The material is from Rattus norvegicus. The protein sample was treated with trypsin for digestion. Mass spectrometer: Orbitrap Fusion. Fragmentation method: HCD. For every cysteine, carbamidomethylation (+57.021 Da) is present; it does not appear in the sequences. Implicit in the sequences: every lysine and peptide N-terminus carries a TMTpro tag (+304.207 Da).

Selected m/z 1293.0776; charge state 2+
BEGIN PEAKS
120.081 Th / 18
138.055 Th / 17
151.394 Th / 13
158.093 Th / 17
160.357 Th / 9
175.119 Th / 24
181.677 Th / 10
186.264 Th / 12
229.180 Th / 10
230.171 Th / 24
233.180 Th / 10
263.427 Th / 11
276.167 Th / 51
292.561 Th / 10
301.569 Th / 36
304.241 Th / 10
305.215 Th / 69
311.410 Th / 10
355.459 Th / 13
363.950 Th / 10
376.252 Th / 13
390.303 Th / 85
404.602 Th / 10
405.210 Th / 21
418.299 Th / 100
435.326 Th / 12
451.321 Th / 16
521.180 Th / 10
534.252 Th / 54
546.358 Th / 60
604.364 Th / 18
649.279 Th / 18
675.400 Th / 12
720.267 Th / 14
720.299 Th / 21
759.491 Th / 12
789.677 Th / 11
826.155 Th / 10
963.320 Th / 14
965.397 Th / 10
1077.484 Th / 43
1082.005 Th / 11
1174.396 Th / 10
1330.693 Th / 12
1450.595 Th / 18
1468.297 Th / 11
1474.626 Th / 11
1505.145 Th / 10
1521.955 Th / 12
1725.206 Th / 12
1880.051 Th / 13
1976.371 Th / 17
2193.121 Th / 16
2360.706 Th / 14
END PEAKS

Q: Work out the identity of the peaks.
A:
* 418.299 = b1
* 390.303 = a1
* 305.215 = tag ion
* 546.358 = b2
* 534.252 = y4
* 276.167 = y2
* 1077.484 = y8
* 175.119 = y1
* 405.210 = y3
* 120.081 = Imm-F
* 1450.595 = y11
* 649.279 = y5
* 158.093 = y1-NH3

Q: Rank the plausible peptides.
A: {"IQPFDDDEEDIWEDEETR": "99%"}

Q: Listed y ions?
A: y1, y2, y3, y4, y5, y8 and y11.

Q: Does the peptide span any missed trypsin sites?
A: The peptide contains none.